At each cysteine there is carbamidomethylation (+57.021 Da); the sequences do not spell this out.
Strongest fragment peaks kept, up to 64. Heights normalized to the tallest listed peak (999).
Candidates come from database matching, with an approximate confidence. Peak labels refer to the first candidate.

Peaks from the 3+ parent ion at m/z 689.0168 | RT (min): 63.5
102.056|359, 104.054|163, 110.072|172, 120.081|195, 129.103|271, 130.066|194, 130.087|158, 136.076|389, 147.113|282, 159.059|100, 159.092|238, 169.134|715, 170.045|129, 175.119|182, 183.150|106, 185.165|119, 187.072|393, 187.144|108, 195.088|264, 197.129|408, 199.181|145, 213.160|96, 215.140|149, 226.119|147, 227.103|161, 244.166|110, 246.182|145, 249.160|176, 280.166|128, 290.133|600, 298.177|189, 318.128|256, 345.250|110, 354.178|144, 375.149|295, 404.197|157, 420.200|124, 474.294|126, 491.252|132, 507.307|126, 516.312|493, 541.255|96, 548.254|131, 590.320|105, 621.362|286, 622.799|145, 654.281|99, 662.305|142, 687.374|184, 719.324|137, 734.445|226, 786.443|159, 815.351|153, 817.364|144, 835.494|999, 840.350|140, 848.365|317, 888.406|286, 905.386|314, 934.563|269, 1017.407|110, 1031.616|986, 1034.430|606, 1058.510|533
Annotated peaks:
835.494 → y7
1031.616 → y9
169.134 → internal PV-28
1034.430 → b10
516.312 → y9(2+)
197.129 → internal PV
187.072 → internal GE
102.056 → E immonium
848.365 → b8
905.386 → b9
621.362 → y5
147.113 → y1
129.103 → y1-18
934.563 → y8
195.088 → b2
734.445 → y6
120.081 → F immonium
298.177 → internal PVT
687.374 → internal PVTLFE
110.072 → H immonium
227.103 → internal EP
130.087 → y1-17
215.140 → internal TL
226.119 → internal PQ
246.182 → y2
354.178 → internal PQQ
662.305 → b6
719.324 → b7
491.252 → internal TLFE
548.254 → b5
280.166 → internal PVT-18
474.294 → y4
507.307 → y9-18(2+)
420.200 → b4
345.250 → y3
1017.407 → b10-17
187.144 → internal TL-28
654.281 → internal PQQNGE
ID: GHPQQNGEGEPVTLFEVVK
Posterior probability: 0.99
Modified residues: none
Chemical formula: C91H141N25O30
Error: +0.5 ppm
Explained intensity: 66%
Protein match: Cohesin subunit SA-1 (STAG1, Q8WVM7)
Position in protein: 74-92
Precursor neutral mass: 2064.029 Da

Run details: Taxon: Homo sapiens. Conditions of this sample: material: bladder tissue; method: LC-MS/MS, Q Exactive HF. Fragmentation used: HCD.